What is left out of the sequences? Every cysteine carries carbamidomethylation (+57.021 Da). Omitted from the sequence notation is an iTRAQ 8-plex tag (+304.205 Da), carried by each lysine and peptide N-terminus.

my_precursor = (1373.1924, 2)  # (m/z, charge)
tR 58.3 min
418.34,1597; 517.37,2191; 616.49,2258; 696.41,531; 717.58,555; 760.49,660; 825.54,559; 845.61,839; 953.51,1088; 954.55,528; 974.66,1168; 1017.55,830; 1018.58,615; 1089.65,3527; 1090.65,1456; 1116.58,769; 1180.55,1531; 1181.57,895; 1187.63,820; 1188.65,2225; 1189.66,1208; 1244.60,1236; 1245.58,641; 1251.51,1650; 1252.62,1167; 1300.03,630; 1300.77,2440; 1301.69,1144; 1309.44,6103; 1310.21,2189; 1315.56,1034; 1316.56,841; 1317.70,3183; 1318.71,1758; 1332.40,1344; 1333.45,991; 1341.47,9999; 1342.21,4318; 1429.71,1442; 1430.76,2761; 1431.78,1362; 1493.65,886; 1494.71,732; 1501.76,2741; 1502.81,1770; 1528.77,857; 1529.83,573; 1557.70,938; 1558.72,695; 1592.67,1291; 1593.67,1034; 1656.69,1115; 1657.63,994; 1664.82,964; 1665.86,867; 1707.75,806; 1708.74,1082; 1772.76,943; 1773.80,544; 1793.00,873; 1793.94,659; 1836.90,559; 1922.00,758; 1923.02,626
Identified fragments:
m/z 953.51: y8
m/z 1244.60: y10 +YQ
m/z 1315.56: y11 +A
m/z 1557.70: y13 +EL
m/z 1656.69: y14 +V
m/z 418.34: b1 +L
m/z 517.37: b2 +V
m/z 616.49: b3 +V
m/z 717.58: b4 +T
m/z 845.61: b5 +Q
m/z 974.66: b6 +E
m/z 1089.65: b7 +D
m/z 1188.65: b8 +V
m/z 1317.70: b9 +E
m/z 1430.76: b10 +L
m/z 1501.76: b11 +A
m/z 1664.82: b12 +Y
m/z 1793.00: b13 +Q
m/z 1922.00: b14 +E
m/z 1300.77: b9-NH3
m/z 954.55: y8 M+1
m/z 1090.65: b7 M+1
m/z 1189.66: b8 M+1
m/z 1245.58: y10 M+1
m/z 1301.69: b9-NH3 M+1
m/z 1316.56: y11 M+1
m/z 1318.71: b9 M+1
m/z 1431.78: b10 M+1
m/z 1502.81: b11 M+1
m/z 1558.72: y13 M+1
m/z 1657.63: y14 M+1
m/z 1665.86: b12 M+1
m/z 1793.94: b13 M+1
m/z 1923.02: b14 M+1
Likeliest peptide: LVVTQEDVELAYQEAM[+15.9949]VNM[+15.9949]AR
Chance of being right: 99%
Elemental formula: C110[13C]7H193N30[15N]O40S2; Precursor mass error: +1.3 ppm; Intensity explained: 51%; Precursor neutral mass: 2744.370 Da; Residues whose order the peaks leave open: A15-R21

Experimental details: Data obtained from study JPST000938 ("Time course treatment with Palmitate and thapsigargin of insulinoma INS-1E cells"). Derived from Rattus rattus. Recorded for this sample: material: INS-1E insulinoma cells; strain: INS-1E. Protease for the digest: trypsin. MS instrument: LTQ Orbitrap Velos | fragmentation: CID. The fragment scans are low resolution (about ±0.5 m/z).